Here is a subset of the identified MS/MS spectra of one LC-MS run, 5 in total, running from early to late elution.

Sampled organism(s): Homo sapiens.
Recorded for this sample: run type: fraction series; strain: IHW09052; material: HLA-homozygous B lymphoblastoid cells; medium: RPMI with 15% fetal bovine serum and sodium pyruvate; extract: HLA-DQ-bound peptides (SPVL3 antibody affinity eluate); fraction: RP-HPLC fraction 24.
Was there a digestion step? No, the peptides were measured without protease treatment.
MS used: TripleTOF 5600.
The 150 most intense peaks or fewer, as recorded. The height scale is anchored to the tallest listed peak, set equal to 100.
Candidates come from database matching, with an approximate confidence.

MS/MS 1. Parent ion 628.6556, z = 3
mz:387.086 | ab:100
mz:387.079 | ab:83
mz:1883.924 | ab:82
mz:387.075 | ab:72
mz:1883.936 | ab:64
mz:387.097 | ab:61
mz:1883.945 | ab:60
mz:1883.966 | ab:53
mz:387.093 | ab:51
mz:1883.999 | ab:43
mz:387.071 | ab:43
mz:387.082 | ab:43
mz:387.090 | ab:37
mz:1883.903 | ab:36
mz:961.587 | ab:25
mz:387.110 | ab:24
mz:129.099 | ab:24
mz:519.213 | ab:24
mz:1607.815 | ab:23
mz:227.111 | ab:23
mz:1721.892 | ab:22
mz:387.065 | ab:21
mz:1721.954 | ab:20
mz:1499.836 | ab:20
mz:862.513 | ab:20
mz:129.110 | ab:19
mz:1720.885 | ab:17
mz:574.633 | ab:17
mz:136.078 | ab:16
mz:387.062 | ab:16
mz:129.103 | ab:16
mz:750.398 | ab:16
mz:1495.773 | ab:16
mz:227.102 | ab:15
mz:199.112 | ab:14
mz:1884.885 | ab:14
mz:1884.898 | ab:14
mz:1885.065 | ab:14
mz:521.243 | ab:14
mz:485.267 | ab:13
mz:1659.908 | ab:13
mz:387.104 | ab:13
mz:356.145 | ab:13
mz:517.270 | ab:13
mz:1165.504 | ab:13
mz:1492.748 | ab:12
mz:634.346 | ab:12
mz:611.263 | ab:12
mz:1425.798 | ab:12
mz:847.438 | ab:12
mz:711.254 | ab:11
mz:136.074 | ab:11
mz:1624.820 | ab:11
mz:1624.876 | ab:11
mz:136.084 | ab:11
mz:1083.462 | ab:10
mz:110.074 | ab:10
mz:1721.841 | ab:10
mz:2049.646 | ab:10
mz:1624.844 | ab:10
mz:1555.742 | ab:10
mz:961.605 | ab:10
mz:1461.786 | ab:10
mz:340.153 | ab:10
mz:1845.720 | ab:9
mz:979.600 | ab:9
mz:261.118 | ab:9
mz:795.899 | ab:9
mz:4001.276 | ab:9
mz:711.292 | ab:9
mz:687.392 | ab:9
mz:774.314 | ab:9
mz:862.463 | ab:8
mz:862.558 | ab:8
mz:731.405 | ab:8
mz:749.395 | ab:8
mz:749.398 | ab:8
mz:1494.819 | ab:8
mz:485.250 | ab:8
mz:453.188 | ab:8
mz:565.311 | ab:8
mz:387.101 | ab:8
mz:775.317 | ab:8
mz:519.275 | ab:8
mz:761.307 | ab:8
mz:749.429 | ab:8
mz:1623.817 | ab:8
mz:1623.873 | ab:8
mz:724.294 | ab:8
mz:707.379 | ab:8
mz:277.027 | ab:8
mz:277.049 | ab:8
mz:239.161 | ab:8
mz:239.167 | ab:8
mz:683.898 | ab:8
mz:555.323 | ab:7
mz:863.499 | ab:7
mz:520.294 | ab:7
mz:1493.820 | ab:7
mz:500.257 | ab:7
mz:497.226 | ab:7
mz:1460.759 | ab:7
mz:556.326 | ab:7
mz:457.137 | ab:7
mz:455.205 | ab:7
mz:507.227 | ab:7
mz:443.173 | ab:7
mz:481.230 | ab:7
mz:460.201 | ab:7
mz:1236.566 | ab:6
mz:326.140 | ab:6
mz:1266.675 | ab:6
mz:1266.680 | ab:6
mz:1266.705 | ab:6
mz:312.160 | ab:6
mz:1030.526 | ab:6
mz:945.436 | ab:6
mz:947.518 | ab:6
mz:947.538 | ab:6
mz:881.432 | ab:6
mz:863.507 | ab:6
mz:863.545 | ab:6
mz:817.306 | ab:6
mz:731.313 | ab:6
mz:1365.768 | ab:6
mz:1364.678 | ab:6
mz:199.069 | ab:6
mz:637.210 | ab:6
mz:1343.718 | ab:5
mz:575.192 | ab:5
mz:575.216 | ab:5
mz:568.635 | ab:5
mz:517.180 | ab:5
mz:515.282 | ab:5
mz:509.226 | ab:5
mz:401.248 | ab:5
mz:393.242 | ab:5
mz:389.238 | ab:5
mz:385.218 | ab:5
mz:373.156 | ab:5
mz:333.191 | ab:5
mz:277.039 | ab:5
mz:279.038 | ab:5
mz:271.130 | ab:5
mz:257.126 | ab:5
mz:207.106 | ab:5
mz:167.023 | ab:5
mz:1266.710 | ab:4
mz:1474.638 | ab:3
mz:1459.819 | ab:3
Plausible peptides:
1. YPEEVSSMVLTKMKEI (high)
Peaks accounted for:
mz,ion
136.074,imm(Y)
389.238,y3
519.213,b4
520.294,y4
731.405,y6-H2O
749.429,y6
862.513,y7
961.587,y8
1266.680,y11
1364.678,b12
1365.768,y12
1494.819,y13
1623.817,b14
1623.873,y14
1624.820,b14 isotope
1624.876,y14 isotope
1720.885,y15
1721.892,y15 isotope
1883.966,parent

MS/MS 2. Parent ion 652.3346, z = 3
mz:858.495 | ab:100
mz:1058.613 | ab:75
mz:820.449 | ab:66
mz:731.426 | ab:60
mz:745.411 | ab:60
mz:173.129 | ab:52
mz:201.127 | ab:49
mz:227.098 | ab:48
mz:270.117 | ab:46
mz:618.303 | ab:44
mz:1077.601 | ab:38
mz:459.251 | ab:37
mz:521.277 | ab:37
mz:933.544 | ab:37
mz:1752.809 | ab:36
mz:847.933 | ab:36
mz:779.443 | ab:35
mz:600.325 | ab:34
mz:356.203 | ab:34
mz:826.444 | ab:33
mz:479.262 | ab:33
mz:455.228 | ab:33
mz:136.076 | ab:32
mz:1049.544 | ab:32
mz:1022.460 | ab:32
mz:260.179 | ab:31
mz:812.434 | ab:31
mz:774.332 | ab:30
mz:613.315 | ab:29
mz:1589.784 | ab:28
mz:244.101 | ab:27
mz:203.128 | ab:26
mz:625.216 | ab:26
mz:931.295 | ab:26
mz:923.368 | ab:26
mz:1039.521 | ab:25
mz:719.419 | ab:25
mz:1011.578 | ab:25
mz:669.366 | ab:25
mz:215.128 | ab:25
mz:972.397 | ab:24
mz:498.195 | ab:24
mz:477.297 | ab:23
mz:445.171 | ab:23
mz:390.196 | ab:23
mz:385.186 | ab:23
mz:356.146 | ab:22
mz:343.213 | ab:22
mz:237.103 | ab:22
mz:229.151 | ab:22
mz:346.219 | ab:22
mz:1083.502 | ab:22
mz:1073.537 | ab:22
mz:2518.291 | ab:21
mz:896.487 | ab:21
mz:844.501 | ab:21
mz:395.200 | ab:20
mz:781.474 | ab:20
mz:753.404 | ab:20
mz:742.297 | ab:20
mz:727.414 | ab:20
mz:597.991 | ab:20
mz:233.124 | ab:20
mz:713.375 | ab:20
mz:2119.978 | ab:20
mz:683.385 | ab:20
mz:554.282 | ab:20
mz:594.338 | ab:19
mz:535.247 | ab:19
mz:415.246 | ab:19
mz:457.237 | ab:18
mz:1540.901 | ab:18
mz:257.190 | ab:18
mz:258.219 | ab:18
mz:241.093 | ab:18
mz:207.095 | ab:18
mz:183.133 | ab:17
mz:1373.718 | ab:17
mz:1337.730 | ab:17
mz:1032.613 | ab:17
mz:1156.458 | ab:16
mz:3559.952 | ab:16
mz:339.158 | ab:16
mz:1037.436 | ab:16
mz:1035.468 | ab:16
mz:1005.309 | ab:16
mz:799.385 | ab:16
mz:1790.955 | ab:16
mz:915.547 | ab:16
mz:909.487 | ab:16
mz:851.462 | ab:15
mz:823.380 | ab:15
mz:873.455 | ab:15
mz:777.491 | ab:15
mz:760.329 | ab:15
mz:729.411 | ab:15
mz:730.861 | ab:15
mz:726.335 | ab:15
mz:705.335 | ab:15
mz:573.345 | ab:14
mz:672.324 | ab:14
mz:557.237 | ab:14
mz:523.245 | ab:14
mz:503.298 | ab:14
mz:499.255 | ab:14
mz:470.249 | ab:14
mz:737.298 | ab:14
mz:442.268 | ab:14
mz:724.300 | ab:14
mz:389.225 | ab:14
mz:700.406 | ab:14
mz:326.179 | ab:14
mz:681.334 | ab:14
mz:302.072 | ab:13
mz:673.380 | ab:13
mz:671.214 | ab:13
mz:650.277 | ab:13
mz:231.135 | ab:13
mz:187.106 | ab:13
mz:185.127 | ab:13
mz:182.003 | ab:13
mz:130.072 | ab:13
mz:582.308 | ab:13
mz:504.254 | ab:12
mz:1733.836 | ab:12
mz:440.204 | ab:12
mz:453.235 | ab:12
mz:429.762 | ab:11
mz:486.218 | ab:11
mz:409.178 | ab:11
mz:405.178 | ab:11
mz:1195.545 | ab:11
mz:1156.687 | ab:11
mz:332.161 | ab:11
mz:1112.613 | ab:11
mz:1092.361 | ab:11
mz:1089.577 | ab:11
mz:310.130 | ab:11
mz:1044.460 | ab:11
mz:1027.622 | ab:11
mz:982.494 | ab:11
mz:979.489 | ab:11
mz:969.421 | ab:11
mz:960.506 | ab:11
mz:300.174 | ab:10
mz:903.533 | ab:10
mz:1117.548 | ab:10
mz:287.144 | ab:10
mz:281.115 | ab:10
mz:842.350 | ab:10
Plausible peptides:
1. YPEEVSSMVLTKMKEIA (high)
Peaks accounted for:
mz,ion
136.076,imm(Y)
185.127,y2-H2O
233.124,a2
442.268,y4-H2O
669.366,y12 2+
719.419,y6
774.332,b7-H2O
820.449,y7
847.933,y15 2+
915.547,y8-H2O
923.368,b8
933.544,y8
1022.460,b9
1032.613,y9
1337.730,y12

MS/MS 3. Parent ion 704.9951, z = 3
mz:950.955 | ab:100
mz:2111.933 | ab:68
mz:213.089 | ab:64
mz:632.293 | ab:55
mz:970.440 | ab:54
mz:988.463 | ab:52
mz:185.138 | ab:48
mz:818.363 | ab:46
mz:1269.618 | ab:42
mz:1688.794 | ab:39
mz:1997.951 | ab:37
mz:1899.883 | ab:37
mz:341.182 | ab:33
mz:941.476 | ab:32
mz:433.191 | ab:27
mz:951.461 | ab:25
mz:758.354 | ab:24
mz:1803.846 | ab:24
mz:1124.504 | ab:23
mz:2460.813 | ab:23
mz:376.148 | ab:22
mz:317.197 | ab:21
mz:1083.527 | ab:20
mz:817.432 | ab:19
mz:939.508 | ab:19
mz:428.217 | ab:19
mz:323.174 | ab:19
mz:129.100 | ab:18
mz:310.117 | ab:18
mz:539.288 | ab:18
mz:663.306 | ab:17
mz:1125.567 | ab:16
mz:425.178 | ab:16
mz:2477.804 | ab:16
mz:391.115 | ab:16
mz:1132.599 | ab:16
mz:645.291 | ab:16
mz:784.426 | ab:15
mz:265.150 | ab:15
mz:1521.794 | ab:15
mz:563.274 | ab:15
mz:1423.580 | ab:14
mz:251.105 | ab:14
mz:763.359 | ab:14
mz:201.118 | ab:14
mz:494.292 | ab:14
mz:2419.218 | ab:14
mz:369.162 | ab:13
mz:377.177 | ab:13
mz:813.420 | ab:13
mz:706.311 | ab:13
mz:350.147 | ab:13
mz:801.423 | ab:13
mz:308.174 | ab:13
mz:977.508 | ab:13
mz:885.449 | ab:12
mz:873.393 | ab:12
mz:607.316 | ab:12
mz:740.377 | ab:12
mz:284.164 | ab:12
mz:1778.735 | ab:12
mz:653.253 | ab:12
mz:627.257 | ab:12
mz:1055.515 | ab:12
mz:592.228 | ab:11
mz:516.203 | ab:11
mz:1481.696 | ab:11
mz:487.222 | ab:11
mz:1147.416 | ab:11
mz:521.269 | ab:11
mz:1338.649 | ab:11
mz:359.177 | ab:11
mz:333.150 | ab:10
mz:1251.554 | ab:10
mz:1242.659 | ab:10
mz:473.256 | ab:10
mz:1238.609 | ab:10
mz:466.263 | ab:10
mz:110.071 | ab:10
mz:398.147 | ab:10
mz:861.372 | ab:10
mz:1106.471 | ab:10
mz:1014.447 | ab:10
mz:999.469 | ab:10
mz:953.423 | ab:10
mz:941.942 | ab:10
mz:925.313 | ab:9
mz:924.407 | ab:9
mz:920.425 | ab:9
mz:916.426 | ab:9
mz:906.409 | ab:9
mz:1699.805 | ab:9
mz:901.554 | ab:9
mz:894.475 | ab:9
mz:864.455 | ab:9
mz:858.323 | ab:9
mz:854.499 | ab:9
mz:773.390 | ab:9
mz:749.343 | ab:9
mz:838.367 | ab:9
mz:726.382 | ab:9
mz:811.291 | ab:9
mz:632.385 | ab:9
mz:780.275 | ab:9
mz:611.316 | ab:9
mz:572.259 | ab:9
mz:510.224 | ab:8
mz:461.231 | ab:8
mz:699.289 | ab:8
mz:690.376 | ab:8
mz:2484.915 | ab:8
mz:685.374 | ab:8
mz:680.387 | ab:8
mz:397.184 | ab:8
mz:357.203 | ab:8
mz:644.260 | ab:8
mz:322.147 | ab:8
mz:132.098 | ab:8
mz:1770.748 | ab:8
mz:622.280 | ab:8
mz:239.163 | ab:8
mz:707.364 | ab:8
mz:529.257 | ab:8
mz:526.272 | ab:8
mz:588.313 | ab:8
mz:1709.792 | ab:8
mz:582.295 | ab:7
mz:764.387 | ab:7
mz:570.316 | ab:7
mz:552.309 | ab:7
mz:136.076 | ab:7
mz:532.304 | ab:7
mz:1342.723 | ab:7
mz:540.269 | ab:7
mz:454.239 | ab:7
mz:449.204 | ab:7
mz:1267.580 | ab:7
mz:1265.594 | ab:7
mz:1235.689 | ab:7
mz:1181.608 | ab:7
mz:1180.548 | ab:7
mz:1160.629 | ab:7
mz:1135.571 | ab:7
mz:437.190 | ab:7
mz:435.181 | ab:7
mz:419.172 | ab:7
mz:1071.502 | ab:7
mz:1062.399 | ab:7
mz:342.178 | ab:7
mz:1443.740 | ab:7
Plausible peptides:
1. DPPDYWTIHGLWPDKSEG (very high)
Peaks accounted for:
mz,ion
110.071,imm(H)
136.076,imm(Y)
213.089,b2
308.174,IHG internal
341.182,PDK internal
428.217,PDKS internal
563.274,y10 2+
632.293,y6
818.363,y7
941.942,y16-H2O 2+
950.955,y16 2+
951.461,y16 2+ isotope
970.440,b8-H2O
988.463,y9
999.469,y17 2+
1238.609,y11
1481.696,b12
1688.794,y14
1803.846,y15
1997.951,y17

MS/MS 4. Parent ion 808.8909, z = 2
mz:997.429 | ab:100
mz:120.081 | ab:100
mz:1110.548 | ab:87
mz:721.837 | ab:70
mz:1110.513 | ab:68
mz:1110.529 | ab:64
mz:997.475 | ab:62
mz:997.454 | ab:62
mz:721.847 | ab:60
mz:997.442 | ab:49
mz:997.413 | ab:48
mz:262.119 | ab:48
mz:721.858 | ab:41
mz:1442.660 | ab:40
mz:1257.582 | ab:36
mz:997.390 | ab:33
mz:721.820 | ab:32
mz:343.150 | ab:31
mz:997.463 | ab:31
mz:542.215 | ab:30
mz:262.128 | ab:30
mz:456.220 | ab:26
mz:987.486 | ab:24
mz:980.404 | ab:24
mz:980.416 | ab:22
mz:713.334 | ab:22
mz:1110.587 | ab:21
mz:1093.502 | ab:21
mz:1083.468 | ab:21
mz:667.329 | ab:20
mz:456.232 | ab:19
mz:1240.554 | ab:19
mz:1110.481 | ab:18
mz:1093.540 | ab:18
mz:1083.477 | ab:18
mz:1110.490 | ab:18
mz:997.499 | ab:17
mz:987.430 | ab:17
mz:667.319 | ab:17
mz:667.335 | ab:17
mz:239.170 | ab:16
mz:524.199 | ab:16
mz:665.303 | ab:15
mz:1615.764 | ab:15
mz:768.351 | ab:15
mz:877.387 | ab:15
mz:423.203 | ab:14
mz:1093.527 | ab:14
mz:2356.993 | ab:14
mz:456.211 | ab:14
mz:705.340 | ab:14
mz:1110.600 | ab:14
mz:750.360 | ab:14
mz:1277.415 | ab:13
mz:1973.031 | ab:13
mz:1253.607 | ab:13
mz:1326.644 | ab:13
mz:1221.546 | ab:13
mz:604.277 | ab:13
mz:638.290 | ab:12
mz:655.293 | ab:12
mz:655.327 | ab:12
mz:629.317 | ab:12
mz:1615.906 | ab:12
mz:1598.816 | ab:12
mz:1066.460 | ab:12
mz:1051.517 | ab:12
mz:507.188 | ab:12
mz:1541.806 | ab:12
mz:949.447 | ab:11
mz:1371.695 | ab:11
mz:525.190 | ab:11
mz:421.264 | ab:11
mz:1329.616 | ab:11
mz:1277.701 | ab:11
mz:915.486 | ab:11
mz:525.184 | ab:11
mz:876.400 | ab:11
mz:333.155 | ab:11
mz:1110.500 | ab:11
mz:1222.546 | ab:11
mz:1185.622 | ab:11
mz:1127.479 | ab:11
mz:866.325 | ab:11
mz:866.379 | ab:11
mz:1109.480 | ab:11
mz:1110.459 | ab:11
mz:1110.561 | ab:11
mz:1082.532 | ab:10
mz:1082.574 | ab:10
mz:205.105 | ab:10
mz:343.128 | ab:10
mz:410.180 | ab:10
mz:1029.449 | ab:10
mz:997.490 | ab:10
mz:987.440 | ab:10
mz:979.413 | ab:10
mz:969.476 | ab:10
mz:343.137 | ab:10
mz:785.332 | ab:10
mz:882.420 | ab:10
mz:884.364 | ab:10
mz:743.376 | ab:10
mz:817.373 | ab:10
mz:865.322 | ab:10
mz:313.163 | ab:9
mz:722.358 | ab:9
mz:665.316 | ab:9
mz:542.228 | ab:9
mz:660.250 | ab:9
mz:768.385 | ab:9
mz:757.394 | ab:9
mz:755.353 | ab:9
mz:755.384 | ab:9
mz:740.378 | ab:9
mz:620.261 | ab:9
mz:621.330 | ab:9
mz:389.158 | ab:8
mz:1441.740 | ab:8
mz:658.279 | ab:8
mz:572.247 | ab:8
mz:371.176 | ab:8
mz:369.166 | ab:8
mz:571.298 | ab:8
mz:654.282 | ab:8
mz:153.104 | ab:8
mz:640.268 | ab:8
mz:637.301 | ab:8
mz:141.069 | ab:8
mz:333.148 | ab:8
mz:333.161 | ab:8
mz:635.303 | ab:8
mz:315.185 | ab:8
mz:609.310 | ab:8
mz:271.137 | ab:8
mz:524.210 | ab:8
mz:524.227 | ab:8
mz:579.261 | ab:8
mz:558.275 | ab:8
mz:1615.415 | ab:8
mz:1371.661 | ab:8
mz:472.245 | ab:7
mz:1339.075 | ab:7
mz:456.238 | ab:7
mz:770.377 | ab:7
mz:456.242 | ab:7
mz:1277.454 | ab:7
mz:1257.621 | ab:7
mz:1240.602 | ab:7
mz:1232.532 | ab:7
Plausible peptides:
1. IPMNPNTNDLFNAVG (very high)
Peaks accounted for:
mz,ion
120.081,imm(F)
456.232,b4
667.319,b6
740.378,a7
750.360,b7-H2O
768.385,b7
882.420,b8
979.413,b9-H2O
980.416,b9-NH3
997.442,b9
1082.532,a10
1093.502,b10-NH3
1110.529,b10
1240.554,b11-NH3
1257.582,b11
1371.661,b12
1442.660,b13

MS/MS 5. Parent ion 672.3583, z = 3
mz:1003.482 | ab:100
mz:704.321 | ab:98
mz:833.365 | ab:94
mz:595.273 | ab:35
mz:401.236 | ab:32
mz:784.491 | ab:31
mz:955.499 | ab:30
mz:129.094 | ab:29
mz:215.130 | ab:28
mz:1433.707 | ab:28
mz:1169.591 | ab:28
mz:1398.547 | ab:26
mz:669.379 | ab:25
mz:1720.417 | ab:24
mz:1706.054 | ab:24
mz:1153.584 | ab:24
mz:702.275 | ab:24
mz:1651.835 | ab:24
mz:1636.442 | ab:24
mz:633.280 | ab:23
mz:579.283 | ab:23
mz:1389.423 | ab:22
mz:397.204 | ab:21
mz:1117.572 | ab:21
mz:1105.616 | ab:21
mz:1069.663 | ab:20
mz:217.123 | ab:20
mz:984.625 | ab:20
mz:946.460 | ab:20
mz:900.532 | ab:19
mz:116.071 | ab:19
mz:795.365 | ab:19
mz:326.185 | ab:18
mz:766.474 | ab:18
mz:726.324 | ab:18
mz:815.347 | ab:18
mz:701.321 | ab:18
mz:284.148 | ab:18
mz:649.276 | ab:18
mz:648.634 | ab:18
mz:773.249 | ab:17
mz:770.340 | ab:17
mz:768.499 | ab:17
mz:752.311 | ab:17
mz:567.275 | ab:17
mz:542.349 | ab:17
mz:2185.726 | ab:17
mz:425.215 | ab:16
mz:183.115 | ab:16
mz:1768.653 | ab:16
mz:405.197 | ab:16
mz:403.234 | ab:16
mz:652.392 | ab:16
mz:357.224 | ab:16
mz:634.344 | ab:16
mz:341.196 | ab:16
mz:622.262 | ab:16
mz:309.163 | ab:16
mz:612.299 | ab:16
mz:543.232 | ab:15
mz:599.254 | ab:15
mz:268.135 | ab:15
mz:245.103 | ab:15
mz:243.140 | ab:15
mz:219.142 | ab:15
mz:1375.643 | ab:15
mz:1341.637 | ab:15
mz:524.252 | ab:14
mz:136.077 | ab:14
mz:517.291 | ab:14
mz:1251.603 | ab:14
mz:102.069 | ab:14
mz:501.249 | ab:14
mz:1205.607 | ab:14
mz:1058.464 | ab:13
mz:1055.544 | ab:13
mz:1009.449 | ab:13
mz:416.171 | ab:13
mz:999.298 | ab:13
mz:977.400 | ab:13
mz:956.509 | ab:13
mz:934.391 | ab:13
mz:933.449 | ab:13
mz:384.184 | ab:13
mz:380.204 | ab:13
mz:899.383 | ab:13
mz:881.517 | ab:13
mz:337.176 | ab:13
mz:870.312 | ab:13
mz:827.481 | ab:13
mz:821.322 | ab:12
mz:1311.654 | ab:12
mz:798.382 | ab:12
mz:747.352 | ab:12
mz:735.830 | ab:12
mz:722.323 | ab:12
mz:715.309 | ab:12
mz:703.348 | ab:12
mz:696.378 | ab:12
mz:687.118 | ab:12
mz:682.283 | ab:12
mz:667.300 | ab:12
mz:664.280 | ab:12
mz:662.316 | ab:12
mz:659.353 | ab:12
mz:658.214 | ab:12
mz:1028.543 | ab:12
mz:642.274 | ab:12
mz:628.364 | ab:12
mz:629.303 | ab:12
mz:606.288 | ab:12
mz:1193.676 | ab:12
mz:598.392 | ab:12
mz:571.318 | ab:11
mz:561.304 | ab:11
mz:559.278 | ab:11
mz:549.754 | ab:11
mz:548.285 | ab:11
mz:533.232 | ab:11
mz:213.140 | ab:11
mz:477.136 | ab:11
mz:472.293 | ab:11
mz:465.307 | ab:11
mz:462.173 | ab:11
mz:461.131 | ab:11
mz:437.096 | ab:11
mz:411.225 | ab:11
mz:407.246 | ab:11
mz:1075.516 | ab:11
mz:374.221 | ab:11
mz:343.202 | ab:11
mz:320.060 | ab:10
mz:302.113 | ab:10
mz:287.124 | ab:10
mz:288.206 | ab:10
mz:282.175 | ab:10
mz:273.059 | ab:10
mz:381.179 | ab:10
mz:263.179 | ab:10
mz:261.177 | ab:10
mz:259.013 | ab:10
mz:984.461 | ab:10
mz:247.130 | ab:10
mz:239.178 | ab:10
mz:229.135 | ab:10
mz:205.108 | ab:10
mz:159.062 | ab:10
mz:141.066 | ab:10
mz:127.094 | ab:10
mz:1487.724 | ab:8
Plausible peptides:
1. DIKKILDSVGIEADDDRL (high)
Peaks accounted for:
mz,ion
288.206,y2
403.234,y3
598.392,b5
633.280,y5
704.321,y6
815.347,y7-H2O
833.365,y7
946.460,y8
1003.482,y9